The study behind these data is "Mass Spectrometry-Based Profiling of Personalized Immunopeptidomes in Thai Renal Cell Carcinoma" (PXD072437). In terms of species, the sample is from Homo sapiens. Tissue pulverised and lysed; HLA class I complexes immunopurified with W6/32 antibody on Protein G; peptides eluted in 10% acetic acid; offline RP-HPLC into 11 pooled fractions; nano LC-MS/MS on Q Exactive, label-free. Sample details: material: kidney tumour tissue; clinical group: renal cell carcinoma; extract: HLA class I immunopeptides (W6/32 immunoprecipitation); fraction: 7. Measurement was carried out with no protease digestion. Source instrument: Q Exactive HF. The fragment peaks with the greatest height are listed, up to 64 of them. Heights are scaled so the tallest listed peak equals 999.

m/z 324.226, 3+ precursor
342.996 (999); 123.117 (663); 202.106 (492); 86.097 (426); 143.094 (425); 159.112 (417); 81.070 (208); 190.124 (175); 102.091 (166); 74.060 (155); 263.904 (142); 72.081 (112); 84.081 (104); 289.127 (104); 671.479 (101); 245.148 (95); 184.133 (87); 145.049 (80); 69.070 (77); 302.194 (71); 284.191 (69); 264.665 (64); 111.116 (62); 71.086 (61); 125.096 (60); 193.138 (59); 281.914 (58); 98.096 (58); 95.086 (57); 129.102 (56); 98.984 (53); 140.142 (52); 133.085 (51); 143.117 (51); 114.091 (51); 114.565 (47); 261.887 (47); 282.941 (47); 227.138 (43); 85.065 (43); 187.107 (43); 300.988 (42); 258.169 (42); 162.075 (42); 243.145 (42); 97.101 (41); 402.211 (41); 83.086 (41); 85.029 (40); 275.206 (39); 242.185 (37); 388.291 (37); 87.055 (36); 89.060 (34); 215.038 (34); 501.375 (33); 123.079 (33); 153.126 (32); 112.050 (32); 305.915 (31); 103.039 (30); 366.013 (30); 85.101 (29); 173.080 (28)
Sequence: SVLGLLLKK, strong, 85%; LSVIGLKLK, very weak, 10%
Different peptides fit this precursor.
Chemical formula: C46H87N11O11
Intensity explained: 22%
Source protein: Dual specificity protein phosphatase 6 (DUSP6, Q16828)
Protein positions: 113-121
Protein's organism: Homo sapiens
Neutral mass: 969.656 Da
Peak annotations under the best match: 86.097: imm. L/I, 159.112: a2, 74.060: y1(2+), 72.081: imm. V, 84.081: imm. K-NH3, 671.479: y6, 129.102: y1-H2O, 187.107: b2, 275.206: y2, 388.291: y3, 501.375: y4